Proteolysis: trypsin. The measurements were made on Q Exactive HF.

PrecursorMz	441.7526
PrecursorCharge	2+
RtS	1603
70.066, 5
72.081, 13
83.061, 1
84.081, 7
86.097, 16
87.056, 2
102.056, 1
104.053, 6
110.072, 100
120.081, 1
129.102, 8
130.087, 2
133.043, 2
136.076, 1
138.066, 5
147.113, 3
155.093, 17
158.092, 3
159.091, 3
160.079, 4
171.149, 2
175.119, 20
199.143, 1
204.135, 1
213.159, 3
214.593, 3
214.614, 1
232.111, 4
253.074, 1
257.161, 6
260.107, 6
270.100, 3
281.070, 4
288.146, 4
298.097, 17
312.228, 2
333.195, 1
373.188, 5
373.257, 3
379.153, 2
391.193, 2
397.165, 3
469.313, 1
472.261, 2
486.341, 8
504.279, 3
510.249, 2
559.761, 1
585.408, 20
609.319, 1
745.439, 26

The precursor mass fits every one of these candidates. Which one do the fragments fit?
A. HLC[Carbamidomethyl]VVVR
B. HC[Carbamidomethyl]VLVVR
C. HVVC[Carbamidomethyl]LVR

Chosen: B (HC[Carbamidomethyl]VLVVR). Per candidate, the matched b and y ions number 5 for A, 9 for B and 3 for C.

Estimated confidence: 0.99
Fragment ions:
175.12  y(1) +R
373.26  y(3) +VV
486.34  y(4) +L
585.41  y(5) +V
745.44  y(6) +C[Carbamidomethyl]
298.10  b(2) +HC[Carbamidomethyl]
397.17  b(3) +V
510.25  b(4) +L
609.32  b(5) +V
158.09  y(1)-17
257.16  y(2)-17
469.31  y(4)-17
379.15  b(3)-18
270.10  a(2)
171.15  int. VV-28
199.14  int. VV
213.16  int. VL
232.11  int. C[Carbamidomethyl]V-28
260.11  int. C[Carbamidomethyl]V
312.23  int. VLV
373.19  int. C[Carbamidomethyl]VL
472.26  int. C[Carbamidomethyl]VLV
72.08  immonium V
86.10  immonium L/I
110.07  immonium H
133.04  immonium C(cam)